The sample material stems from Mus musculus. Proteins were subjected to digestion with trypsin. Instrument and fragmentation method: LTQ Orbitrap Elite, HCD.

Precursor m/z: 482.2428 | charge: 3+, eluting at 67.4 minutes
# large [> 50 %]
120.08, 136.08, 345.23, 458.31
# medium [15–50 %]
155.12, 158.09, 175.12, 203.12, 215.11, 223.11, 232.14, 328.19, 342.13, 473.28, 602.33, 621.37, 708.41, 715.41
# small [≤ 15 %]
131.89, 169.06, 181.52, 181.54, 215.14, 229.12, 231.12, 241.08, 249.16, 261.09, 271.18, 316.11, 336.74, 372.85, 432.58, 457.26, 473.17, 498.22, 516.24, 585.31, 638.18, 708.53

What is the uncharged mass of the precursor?
Result 1443.707 Da; calc: (m/z − 1.00728) × 3.

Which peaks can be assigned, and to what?
175.12 y1 +R | 232.14 y2 +G | 345.23 y3 +L | 458.31 y4 +L | 621.37 y5 +Y | 708.41 y6 +S | 231.12 b2 +VM | 158.09 y1-NH3 | 215.11 y2-NH3 | 328.19 y3-NH3 | 203.12 a2 | 261.09 int(ME) | 120.08 F immonium | 136.08 Y immonium

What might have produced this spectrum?
VMEETFSYLLGR, probability 0.99

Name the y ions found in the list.
y1, y2, y3, y4, y5 and y6.

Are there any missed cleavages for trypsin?
Zero.

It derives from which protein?
Arginase-1 (Arg1, Q61176), residues 211 to 222.

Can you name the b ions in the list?
b2.